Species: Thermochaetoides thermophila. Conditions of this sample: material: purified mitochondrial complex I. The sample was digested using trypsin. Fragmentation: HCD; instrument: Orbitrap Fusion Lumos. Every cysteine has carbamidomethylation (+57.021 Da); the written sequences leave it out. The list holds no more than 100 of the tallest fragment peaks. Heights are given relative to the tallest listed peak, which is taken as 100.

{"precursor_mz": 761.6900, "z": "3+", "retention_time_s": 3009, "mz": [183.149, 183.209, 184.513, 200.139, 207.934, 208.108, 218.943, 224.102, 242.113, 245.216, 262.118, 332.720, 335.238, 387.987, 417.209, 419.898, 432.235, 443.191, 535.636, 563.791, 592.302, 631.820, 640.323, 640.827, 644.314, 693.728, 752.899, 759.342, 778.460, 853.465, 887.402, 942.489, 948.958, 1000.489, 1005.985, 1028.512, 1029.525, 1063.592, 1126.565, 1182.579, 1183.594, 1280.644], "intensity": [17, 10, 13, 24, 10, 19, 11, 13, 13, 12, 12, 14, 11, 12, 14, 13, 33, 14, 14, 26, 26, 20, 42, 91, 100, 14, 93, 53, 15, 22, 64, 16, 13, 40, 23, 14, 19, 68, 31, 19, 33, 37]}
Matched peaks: y3-NH3 2+ at 208.11 | y3 at 432.24 | y5 at 644.31 | y6 at 759.34 | y7 at 887.40 | y8 at 1000.49
Leading candidate: LSDTVFGETDAFLQDPDWAR [0.90]
Chemical formula: C102H147N25O35 | Calculated mass: 2282.0491 Da | Mass error: -0.4 ppm | Explained intensity: 27% | Bonds covered: 5 of 19 | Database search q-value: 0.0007 | Protein: Exocyst complex component Sec8 (CTHT_0061930, G0SE01) | Species: Chaetomium thermophilum